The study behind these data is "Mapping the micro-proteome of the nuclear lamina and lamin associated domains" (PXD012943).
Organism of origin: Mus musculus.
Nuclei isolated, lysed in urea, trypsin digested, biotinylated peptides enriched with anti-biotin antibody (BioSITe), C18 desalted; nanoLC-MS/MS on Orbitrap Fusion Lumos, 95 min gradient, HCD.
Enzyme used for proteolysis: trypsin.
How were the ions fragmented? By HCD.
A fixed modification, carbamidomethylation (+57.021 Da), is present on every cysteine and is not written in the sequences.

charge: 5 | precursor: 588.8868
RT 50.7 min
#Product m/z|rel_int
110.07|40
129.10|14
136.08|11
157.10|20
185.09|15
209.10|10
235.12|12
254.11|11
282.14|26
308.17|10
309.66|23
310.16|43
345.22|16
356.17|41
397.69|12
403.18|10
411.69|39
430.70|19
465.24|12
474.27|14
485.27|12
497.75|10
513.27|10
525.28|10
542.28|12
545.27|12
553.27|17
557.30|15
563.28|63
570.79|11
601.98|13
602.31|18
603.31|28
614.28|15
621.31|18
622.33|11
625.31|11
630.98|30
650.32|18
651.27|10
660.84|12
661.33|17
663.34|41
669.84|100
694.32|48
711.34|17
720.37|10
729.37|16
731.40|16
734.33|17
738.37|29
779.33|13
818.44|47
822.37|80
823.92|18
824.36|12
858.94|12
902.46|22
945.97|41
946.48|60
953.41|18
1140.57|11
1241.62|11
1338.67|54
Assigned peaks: 345.22 [y3 +LGR], 474.27 [y4 +E], 603.31 [y5 +E], 731.40 [y6 +K], 818.44 [y7 +S], 542.28 [y9++ +HQ], 1140.57 [y10 +G], 570.79 [y10++], 1241.62 [y11 +T], 621.31 [y11++], 1338.67 [y12 +P], 669.84 [y12++], 738.37 [y13++ +H], 858.94 [y16++ +AGL], 902.46 [y17++ +S], 601.98 [y17+++], 945.97 [y18++ +S], 630.98 [y18+++], 663.34 [y19+++ +P], 209.10 [b2 +AH], 563.28 [b3 +K[Biotin]], 282.14 [b3++], 694.32 [b4 +M], 822.37 [b5 +Q], 411.69 [b5++], 953.41 [b6 +M], 465.24 [y8-NH3++], 660.84 [y12-H2O++], 661.33 [y12-NH3++], 729.37 [y13-H2O++], 545.27 [b3-H2O], 403.18 [b5-NH3++], 157.10 [internal-PS-CO], 185.09 [internal-PS], 235.12 [internal-HP], 308.17 [internal-GLH], 513.27 [internal-PSSAGL], 614.28 [internal-K[Biotin]MQ], 110.07 [Imm-H], 602.31 [y17+++ 13C], 946.48 [y18++ 13C]
Ranking: {"AHK[Biotin]MQMPSSAGLHPTGHQSKEELGR": "90%"}
PTMs: biotinylation on K3; Theoretical neutral mass: 2939.3953 Da; Precursor mass error: +0.8 ppm; Explained intensity: 75%; Cleavages seen: 18 of 24; Species: Mus musculus; Neutral mass: 2939.398 Da